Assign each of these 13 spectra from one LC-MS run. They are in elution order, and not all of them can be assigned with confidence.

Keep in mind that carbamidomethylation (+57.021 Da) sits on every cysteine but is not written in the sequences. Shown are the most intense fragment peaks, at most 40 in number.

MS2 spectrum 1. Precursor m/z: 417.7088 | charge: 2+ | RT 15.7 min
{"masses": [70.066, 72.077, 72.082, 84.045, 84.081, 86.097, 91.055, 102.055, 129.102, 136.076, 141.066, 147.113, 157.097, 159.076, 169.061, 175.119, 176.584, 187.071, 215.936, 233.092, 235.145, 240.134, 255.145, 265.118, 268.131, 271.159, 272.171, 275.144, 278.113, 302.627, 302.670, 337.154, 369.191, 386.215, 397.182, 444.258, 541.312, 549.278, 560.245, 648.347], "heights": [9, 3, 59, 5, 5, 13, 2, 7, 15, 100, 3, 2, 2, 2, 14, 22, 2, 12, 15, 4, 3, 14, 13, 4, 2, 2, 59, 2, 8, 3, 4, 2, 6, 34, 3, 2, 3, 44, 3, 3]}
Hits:
* EGVYNPR: near certain
What each peak is:
| m/z | ion |
|---|---|
| 70.07 | Imm-P |
| 72.08 | Imm-V |
| 84.05 | Imm-E-H2O |
| 102.06 | a_1+ |
| 129.10 | internal-GV-CO |
| 136.08 | Imm-Y |
| 157.10 | internal-GV |
| 159.08 | a_2+ |
| 169.06 | b_2-H2O+ |
| 175.12 | y_1+ |
| 187.07 | b_2+ |
| 255.15 | y_2-NH3+ |
| 268.13 | b_3-H2O+ |
| 272.17 | y_2+ |
| 275.14 | y_4++ |
| 278.11 | internal-YN |
| 369.19 | y_3-NH3+ |
| 386.22 | y_3+ |
| 549.28 | y_4+ |
| 648.35 | y_5+ |

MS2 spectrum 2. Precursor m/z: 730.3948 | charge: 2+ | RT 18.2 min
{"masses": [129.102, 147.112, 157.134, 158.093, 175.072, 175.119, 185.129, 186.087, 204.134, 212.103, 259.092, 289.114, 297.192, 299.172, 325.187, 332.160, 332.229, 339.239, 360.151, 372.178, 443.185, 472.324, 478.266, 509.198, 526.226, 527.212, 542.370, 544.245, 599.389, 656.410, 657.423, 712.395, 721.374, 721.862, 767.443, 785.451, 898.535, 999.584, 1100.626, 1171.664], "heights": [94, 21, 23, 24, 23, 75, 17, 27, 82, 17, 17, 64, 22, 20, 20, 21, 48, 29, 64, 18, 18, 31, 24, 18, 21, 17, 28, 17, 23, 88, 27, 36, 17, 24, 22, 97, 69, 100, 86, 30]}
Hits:
* SSNATTIEGGPLKGK: near certain
What each peak is:
| m/z | ion |
|---|---|
| 129.10 | y_1-H2O+ |
| 147.11 | y_1+ |
| 158.09 | internal-NA-CO |
| 175.07 | b_2+ |
| 186.09 | internal-NA |
| 204.13 | y_2+ |
| 212.10 | internal-GGP |
| 289.11 | b_3+ |
| 325.19 | internal-GGPL |
| 332.23 | y_3+ |
| 339.24 | internal-PLK |
| 360.15 | b_4+ |
| 443.19 | b_5-H2O+ |
| 542.37 | y_5+ |
| 599.39 | y_6+ |
| 656.41 | y_7+ |
| 767.44 | y_8-H2O+ |
| 785.45 | y_8+ |
| 898.54 | y_9+ |
| 999.58 | y_10+ |
| 1100.63 | y_11+ |
| 1171.66 | y_12+ |

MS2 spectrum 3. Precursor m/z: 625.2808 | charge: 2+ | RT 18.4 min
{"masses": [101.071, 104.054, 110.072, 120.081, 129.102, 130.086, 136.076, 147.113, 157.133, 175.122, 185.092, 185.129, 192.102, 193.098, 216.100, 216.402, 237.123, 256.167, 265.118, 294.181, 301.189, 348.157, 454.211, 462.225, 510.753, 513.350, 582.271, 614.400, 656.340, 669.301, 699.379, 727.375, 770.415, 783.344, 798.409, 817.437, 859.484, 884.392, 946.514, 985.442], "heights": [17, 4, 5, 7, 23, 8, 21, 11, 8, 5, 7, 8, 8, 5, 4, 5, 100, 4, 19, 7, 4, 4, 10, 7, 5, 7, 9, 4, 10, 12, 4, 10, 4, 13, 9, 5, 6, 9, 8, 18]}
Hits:
* TYTTNSGACFK: near certain
What each peak is:
| m/z | ion |
|---|---|
| 120.08 | Imm-F |
| 129.10 | y_1-H2O+ |
| 130.09 | y_1-NH3+ |
| 136.08 | Imm-Y |
| 147.11 | y_1+ |
| 216.10 | internal-TN |
| 237.12 | a_2+ |
| 265.12 | b_2+ |
| 294.18 | y_2+ |
| 348.16 | b_3-H2O+ |
| 454.21 | y_3+ |
| 582.27 | y_5+ |
| 669.30 | y_6+ |
| 783.34 | y_7+ |
| 884.39 | y_8+ |
| 985.44 | y_9+ |
Apparently also in the isolation window: RLEEQAAQSGGMTPIRK [z=3] - y_4+ 513.35, y_5+ 614.40, b_5+ 656.34, b_6+ 727.38, b_7+ 798.41, y_8+ 859.48, y_9+ 946.51

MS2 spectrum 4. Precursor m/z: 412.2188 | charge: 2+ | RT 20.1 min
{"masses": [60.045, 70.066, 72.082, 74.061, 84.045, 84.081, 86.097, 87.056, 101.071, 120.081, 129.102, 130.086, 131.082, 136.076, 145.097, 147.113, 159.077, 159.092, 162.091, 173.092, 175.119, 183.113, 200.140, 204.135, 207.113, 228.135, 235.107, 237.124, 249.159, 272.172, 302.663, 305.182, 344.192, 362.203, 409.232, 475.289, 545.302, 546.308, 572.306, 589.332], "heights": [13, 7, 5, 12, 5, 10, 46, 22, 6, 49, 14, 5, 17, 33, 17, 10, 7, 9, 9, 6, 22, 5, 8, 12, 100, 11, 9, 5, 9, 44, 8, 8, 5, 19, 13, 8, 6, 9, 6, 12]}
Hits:
* SFNLGTGK: near certain
What each peak is:
| m/z | ion |
|---|---|
| 60.05 | a_1+ |
| 74.06 | Imm-T |
| 84.08 | Imm-K-NH3 |
| 86.10 | Imm-L/I |
| 87.06 | Imm-N |
| 120.08 | Imm-F |
| 129.10 | y_1-H2O+ |
| 130.09 | y_1-NH3+ |
| 131.08 | internal-GT-CO |
| 147.11 | y_1+ |
| 159.08 | internal-GT |
| 173.09 | y_4-NH3++ |
| 200.14 | internal-NL-CO |
| 204.14 | y_2+ |
| 207.11 | a_2+ |
| 228.14 | internal-NL |
| 235.11 | b_2+ |
| 305.18 | y_3+ |
| 344.19 | y_4-H2O+ |
| 362.20 | y_4+ |
| 475.29 | y_5+ |
| 572.31 | y_6-NH3+ |
| 589.33 | y_6+ |

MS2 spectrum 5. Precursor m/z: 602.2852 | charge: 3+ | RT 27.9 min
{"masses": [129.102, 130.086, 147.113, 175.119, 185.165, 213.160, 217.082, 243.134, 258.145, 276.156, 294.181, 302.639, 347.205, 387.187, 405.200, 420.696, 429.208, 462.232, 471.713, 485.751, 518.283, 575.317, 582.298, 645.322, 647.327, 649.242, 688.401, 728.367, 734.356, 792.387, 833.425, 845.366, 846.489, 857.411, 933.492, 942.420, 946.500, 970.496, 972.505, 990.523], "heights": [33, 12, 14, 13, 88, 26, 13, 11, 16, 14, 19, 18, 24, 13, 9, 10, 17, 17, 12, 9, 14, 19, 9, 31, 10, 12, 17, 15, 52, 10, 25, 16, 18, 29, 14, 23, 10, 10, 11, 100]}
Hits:
* KISSNDFAPGSEYDFK: very likely
What each peak is:
| m/z | ion |
|---|---|
| 129.10 | y_1-H2O+ |
| 130.09 | y_1-NH3+ |
| 147.11 | y_1+ |
| 294.18 | y_2+ |
| 471.71 | y_8++ |
| 645.32 | b_6+ |
| 792.39 | b_7+ |
| 845.37 | y_7+ |
| 942.42 | y_8+ |
Apparently also in the isolation window: VLGSGTLIDTAR [z=2] - y_1+ 175.12, b_2+ 213.16, y_3+ 347.21, y_4+ 462.23, y_5+ 575.32, y_6+ 688.40, y_10+ 990.52

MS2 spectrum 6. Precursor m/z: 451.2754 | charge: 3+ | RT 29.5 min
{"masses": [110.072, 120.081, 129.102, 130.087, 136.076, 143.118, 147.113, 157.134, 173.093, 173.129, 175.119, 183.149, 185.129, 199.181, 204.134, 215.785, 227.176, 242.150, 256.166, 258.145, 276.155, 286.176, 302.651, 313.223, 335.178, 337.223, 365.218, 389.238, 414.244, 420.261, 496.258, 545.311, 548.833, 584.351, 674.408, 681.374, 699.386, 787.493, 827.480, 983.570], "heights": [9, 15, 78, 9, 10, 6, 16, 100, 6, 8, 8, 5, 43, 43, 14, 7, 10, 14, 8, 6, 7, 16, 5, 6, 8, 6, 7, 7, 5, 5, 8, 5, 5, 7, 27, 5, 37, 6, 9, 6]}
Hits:
* AIALGVKPGPLMGK: near certain
What each peak is:
| m/z | ion |
|---|---|
| 129.10 | y_1-H2O+ |
| 130.09 | y_1-NH3+ |
| 147.11 | y_1+ |
| 157.13 | a_2+ |
| 185.13 | b_2+ |
| 204.13 | y_2+ |
| 242.15 | internal-ALG |
| 256.17 | b_3+ |
| 335.18 | y_3+ |
| 365.22 | internal-PGPL |
| 414.24 | y_8++ |
| 496.26 | internal-PGPLM |
| 545.31 | y_5+ |
| 548.83 | y_11++ |
| 584.35 | y_12++ |
| 699.39 | y_7+ |
| 827.48 | y_8+ |
| 983.57 | y_10+ |

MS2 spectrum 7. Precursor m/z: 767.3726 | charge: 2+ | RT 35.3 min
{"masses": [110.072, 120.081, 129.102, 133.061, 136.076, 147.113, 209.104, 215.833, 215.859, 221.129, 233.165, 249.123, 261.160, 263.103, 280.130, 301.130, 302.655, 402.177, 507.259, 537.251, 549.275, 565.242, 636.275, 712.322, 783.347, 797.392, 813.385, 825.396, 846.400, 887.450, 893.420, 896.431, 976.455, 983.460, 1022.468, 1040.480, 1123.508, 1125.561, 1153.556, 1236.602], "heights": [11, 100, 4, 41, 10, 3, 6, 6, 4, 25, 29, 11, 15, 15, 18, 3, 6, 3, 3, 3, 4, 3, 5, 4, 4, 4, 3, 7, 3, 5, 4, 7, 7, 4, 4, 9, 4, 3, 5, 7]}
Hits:
* IFYTYHASGLTFN: near certain
What each peak is:
| m/z | ion |
|---|---|
| 110.07 | Imm-H |
| 120.08 | Imm-F |
| 133.06 | y_1+ |
| 136.08 | Imm-Y |
| 209.10 | internal-HA |
| 221.13 | internal-TF-CO |
| 233.17 | a_2+ |
| 249.12 | internal-TF |
| 261.16 | b_2+ |
| 263.10 | y_2-NH3+ |
| 280.13 | y_2+ |
| 301.13 | internal-YH |
| 402.18 | internal-TYH |
| 507.26 | b_4-H2O+ |
| 565.24 | internal-YTYH |
| 825.40 | b_6+ |
| 846.40 | y_8+ |
| 896.43 | b_7+ |
| 983.46 | b_8+ |
| 1022.47 | b_9-H2O+ |
| 1040.48 | b_9+ |
| 1153.56 | b_10+ |
| 1236.60 | b_11-H2O+ |

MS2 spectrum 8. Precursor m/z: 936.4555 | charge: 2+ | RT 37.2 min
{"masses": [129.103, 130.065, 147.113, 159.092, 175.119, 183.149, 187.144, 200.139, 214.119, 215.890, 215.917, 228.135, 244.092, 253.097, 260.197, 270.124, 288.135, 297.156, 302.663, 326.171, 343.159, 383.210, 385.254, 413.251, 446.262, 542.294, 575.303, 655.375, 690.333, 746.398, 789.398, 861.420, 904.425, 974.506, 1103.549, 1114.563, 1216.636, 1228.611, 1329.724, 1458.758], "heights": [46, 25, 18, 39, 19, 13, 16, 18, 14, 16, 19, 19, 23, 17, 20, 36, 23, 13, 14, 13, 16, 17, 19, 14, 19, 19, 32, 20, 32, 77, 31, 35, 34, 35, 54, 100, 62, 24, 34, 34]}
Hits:
* WTLNENPIDVDEGELK: near certain
What each peak is:
| m/z | ion |
|---|---|
| 129.10 | y_1-H2O+ |
| 147.11 | y_1+ |
| 159.09 | Imm-W |
| 260.20 | y_2+ |
| 270.12 | b_2-H2O+ |
| 288.14 | b_2+ |
| 326.17 | internal-PID |
| 383.21 | b_3-H2O+ |
| 446.26 | y_4+ |
| 575.30 | y_5+ |
| 690.33 | y_6+ |
| 789.40 | y_7+ |
| 904.43 | y_8+ |
| 1114.56 | y_10+ |
| 1228.61 | y_11+ |
Apparently also in the isolation window: KANVEILEIDGVANVMR [z=2] - y_1+ 175.12, b_2+ 200.14, b_4+ 413.25, b_5+ 542.29, b_6+ 655.38, y_7+ 746.40, y_8+ 861.42, y_9+ 974.51, y_10+ 1103.55, y_11+ 1216.64, y_12+ 1329.72, y_13+ 1458.76

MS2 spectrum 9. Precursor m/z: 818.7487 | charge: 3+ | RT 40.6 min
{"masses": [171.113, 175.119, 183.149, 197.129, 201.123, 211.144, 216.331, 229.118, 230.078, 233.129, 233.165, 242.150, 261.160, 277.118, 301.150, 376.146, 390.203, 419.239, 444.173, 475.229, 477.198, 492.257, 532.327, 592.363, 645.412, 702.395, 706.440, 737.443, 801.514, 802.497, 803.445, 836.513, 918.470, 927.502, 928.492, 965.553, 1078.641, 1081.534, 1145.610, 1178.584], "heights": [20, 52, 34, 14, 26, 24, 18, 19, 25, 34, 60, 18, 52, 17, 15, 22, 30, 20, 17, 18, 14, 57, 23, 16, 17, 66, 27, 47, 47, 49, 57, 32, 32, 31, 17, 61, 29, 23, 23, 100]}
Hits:
* KWVNAQTVFAMPYDTPIPGYR: very likely
What each peak is:
| m/z | ion |
|---|---|
| 175.12 | y_1+ |
| 301.15 | internal-AQT |
| 475.23 | y_4-NH3+ |
| 477.20 | internal-PYDT |
| 492.26 | y_4+ |
| 702.40 | y_6+ |
| 803.45 | y_7+ |
| 918.47 | y_8+ |
| 927.50 | b_8+ |
| 1081.53 | y_9+ |
| 1145.61 | b_10+ |
| 1178.58 | y_10+ |

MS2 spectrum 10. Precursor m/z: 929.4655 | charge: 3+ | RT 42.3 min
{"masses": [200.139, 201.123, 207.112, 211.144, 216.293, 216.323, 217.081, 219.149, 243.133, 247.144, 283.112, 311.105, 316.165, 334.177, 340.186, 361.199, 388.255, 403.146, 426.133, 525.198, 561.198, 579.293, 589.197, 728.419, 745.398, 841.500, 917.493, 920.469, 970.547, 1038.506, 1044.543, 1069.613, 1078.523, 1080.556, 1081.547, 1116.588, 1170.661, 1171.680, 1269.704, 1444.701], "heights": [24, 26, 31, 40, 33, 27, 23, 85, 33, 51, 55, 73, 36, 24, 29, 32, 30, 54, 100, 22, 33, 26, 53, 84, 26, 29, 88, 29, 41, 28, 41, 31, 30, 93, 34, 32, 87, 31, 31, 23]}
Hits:
* ADTDLGTIKEKYEELYGETLEAAVK: toss-up
What each peak is:
| m/z | ion |
|---|---|
| 388.26 | y_4+ |
| 403.15 | b_4+ |
| 917.49 | y_9+ |
| 1080.56 | y_10+ |

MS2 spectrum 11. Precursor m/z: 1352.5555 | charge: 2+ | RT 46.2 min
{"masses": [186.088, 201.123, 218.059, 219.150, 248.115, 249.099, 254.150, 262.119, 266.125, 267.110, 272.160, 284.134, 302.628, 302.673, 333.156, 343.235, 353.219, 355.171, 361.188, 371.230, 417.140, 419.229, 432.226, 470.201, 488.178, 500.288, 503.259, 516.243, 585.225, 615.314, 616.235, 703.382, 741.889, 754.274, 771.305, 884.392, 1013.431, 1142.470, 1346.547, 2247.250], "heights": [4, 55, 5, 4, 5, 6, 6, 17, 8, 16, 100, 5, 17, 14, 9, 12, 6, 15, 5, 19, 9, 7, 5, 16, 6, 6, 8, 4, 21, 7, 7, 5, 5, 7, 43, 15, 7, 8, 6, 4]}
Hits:
* SIAVFNAGCYCDGFEEIWDDAQH: near certain
What each peak is:
| m/z | ion |
|---|---|
| 186.09 | internal-NA |
| 201.12 | b_2+ |
| 218.06 | internal-GC |
| 254.15 | b_3-H2O+ |
| 262.12 | internal-FN |
| 266.13 | y_2-H2O+ |
| 267.11 | y_2-NH3+ |
| 272.16 | b_3+ |
| 284.13 | y_2+ |
| 333.16 | internal-FNA |
| 343.24 | a_4+ |
| 353.22 | b_4-H2O+ |
| 355.17 | y_3+ |
| 361.19 | internal-VFN |
| 371.23 | b_4+ |
| 417.14 | internal-WDD |
| 432.23 | internal-AVFN |
| 470.20 | y_4+ |
| 488.18 | internal-WDDA |
| 500.29 | b_5-H2O+ |
| 585.23 | y_5+ |
| 615.31 | b_6-NH3+ |
| 703.38 | b_7+ |
| 754.27 | y_6-NH3+ |
| 771.31 | y_6+ |
| 884.39 | y_7+ |
| 1013.43 | y_8+ |
| 1142.47 | y_9+ |
| 1346.55 | y_11+ |

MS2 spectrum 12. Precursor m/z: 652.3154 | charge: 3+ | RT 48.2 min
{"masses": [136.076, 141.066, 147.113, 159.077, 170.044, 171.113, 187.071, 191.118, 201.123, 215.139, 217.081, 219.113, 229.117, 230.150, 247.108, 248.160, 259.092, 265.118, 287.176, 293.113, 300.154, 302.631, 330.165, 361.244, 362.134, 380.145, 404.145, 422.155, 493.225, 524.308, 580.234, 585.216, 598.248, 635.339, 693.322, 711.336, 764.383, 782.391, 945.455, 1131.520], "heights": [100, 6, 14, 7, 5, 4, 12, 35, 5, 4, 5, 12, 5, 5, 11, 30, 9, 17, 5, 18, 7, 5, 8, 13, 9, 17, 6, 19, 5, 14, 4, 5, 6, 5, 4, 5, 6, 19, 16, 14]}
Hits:
* AFYTDLLGEYEEYITK: near certain
What each peak is:
| m/z | ion |
|---|---|
| 136.08 | Imm-Y |
| 147.11 | y_1+ |
| 159.08 | internal-GE-CO |
| 171.11 | internal-LG |
| 187.07 | internal-GE |
| 191.12 | a_2+ |
| 201.12 | internal-DL-CO |
| 215.14 | internal-IT |
| 217.08 | internal-TD |
| 219.11 | b_2+ |
| 229.12 | internal-DL |
| 230.15 | y_2-H2O+ |
| 247.11 | internal-YT-H2O |
| 248.16 | y_2+ |
| 259.09 | internal-EE |
| 265.12 | internal-YT |
| 293.11 | internal-EY |
| 300.15 | internal-LGE |
| 330.17 | internal-TDL |
| 361.24 | y_3+ |
| 362.13 | internal-YTD-H2O |
| 380.15 | internal-YTD |
| 404.15 | internal-EYE-H2O |
| 422.16 | internal-EYE |
| 493.23 | internal-YTDL |
| 524.31 | y_4+ |
| 580.23 | b_5-H2O+ |
| 585.22 | internal-YEEY |
| 598.25 | b_5+ |
| 635.34 | y_5-H2O+ |
| 693.32 | b_6-H2O+ |
| 711.34 | b_6+ |
| 764.38 | y_6-H2O+ |
| 782.39 | y_6+ |
| 945.46 | y_7+ |
| 1131.52 | y_9+ |

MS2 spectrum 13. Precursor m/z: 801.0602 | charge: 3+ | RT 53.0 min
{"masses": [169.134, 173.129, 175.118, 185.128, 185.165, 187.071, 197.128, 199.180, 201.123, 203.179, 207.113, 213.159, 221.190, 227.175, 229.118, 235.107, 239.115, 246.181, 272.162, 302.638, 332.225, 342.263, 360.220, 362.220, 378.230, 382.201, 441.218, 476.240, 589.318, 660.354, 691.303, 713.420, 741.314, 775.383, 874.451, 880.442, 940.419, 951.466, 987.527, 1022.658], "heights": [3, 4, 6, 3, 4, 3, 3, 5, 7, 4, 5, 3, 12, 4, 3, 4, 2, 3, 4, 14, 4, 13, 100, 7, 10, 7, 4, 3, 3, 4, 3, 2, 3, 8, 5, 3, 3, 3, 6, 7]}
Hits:
* AYYGDLQEIMMVLVDAIDDVK: very likely
What each peak is:
| m/z | ion |
|---|---|
| 207.11 | a_2+ |
| 235.11 | b_2+ |
| 246.18 | y_2+ |
| 476.24 | y_4+ |
| 589.32 | y_5+ |
| 660.35 | y_6+ |
| 775.38 | y_7+ |
| 874.45 | y_8+ |
| 987.53 | y_9+ |

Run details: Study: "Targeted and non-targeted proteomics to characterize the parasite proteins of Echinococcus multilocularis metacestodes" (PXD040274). Species sampled: Echinococcus multilocularis. Sample details: material: metacestode vesicle tissue; method: nanoLC C18, Q Exactive, data-dependent label-free. Peptides were generated by digestion with trypsin. Peptide fragmentation: HCD.